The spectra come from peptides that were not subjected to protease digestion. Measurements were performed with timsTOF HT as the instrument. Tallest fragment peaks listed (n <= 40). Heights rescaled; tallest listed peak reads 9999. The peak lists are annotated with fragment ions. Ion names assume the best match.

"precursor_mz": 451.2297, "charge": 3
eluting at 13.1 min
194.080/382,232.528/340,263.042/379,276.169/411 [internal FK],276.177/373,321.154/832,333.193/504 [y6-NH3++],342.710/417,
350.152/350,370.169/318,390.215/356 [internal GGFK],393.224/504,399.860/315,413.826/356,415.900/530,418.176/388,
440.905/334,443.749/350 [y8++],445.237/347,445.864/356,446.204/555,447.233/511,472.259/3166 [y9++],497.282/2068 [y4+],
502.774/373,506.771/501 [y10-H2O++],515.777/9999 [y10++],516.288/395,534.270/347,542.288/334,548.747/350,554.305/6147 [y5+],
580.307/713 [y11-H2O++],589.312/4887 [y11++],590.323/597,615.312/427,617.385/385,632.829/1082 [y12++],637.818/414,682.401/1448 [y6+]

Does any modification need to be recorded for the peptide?
No, nothing to report.

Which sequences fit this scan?
SSFSGGFKGPQPR
ID confidence: 0.99
Close rivals: -

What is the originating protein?
von Willebrand factor A domain-containing protein 5A (Vwa5a, Q99KC8), residues 623 to 635.

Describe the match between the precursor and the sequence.
Expected m/z 451.2300; deviation -0.6 ppm.

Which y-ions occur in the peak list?
y4, y5, y6, y8, y9, y10, y11 and y12.